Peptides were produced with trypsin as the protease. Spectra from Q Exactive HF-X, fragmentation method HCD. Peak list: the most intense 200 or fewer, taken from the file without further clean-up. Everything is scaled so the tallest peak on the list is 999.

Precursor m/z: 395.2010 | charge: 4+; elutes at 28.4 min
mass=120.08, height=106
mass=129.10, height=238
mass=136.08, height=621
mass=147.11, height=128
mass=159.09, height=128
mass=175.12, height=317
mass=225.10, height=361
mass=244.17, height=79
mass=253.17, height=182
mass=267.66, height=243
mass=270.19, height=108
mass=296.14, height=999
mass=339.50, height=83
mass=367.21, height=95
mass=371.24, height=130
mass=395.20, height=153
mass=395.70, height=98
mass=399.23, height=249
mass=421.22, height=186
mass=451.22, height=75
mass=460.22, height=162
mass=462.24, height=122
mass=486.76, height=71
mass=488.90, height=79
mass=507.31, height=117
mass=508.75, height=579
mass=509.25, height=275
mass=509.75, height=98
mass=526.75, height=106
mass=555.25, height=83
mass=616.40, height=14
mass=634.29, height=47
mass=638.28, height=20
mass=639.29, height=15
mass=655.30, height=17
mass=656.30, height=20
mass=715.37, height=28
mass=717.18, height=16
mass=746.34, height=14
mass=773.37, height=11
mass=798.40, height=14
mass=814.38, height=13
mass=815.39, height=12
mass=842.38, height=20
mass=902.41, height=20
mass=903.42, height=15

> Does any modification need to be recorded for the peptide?
None to report.

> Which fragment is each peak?
* 175.12 = y1 +R
* 462.24 = y3 +TW
* 634.29 = y5 +GD
* 460.22 = y7++ +ER
* 508.75 = y8++ +P
* 339.50 = y8+++
* 488.90 = y11+++ +REY
* 270.19 = b2 +IR
* 399.23 = b3 +E
* 773.37 = y6-NH3
* 902.41 = y7-NH3
* 451.22 = y7-H2O++
* 253.17 = b2-NH3
* 371.24 = a3
* 395.20 = parent++++
* 555.25 = internal PERGD
* 656.30 = internal PERGDT
* 136.08 = immonium Y
* 159.09 = immonium W
* 509.25 = y8++ isotope
* 509.75 = y8++ 2nd isotope

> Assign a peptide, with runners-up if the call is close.
IREYPERGDTWR [0.99]

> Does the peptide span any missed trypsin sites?
The peptide has 2, after R2 and R7.